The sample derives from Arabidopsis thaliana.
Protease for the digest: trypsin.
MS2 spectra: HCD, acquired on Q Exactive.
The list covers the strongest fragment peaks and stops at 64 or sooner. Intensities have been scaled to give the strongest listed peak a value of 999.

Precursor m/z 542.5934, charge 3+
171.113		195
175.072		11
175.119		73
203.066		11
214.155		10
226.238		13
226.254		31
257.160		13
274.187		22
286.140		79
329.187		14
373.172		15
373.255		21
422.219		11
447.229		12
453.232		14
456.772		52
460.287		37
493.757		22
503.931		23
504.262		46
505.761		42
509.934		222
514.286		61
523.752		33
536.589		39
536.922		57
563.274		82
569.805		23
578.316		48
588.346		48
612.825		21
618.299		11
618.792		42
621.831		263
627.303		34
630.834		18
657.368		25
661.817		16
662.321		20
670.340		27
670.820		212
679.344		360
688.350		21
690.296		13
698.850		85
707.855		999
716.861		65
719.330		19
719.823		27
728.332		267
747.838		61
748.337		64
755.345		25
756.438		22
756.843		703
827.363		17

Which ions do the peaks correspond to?
175.119 = y(1), 274.187 = y(2), 373.255 = y(3), 460.287 = y(4), 588.346 = y(5), 755.345 = y(6), 505.761 = y(8)(2+), 563.274 = y(9)(2+), 627.303 = y(10)(2+), 670.820 = y(11)(2+), 728.332 = y(12)(2+), 756.843 = y(13)(2+), 171.113 = b(2), 286.140 = b(3), 373.172 = b(4), 257.160 = y(2)-17, 657.368 = y(6)-98, 329.187 = y(6)-98(2+), 756.438 = y(7)-98, 456.772 = y(8)-98(2+), 514.286 = y(9)-98(2+), 578.316 = y(10)-98(2+), 618.299 = y(10)-18(2+), 618.792 = y(10)-17(2+), 621.831 = y(11)-98(2+), 661.817 = y(11)-18(2+), 679.344 = y(12)-98(2+), 719.330 = y(12)-18(2+), 719.823 = y(12)-17(2+), 707.855 = y(13)-98(2+), 747.838 = y(13)-18(2+), 748.337 = y(13)-17(2+), 509.934 = precursor-98(3+), 536.589 = precursor-18(3+), 536.922 = precursor-17(3+), 175.072 = internal DS-28, 203.066 = internal DS, 662.321 = y(11)-18(2+) iso1

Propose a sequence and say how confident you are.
{"LGDSQDRVS(+79.97)QSVVR": "confident"}

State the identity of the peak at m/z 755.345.
m/z 755.345 corresponds to y(6), i.e. the last 6 residues (SQSVVR), charge 1+.

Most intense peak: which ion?
The peak at m/z 707.855 is the ion y(13)-98(2+), which here means the last 13 residues (GDSQDRVSQSVVR), charge 2+ after loss of phosphoric acid.

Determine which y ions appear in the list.
y1, y2, y3, y4, y5, y6, y8, y9, y10, y11, y12 and y13.